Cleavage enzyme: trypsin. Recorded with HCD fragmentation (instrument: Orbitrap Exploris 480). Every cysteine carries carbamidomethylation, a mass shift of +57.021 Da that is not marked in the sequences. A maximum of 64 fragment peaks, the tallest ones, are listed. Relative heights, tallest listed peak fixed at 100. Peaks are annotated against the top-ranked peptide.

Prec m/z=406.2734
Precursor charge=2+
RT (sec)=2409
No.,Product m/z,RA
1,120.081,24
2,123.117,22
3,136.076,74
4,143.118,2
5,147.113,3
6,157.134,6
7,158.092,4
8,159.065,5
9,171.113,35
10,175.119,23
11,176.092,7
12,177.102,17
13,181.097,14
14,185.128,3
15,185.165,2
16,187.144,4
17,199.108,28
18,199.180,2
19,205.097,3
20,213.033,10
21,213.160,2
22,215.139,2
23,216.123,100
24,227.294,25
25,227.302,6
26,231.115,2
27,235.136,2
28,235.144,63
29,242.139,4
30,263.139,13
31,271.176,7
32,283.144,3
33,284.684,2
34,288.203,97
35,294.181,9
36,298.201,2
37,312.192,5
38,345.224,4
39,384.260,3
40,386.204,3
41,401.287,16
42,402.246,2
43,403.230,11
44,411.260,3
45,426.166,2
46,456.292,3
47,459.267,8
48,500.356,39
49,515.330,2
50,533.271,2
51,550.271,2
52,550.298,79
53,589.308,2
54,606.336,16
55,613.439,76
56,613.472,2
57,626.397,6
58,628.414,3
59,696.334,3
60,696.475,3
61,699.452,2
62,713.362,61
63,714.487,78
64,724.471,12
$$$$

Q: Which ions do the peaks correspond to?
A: {"158.09": "y1-NH3", "171.11": "a2", "175.12": "y1", "181.10": "b2-H2O", "185.17": "int LV-CO", "187.14": "int TL-CO", "199.11": "b2", "213.16": "int LV", "215.14": "int TL", "271.18": "y2-NH3", "288.20": "y2", "294.18": "b3-H2O", "312.19": "b3", "384.26": "y3-NH3", "401.29": "y3", "411.26": "b4", "500.36": "y4", "613.44": "y5", "696.48": "y6-H2O", "714.49": "y6"}

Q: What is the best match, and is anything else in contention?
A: PTLVILR (99%)

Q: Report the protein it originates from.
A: Actin-related protein 2/3 complex subunit 1A (ARPC1A, Q92747), residues 88 to 94; the same sequence is also encoded elsewhere (other genes: 1).

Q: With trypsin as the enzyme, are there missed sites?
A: No missed sites.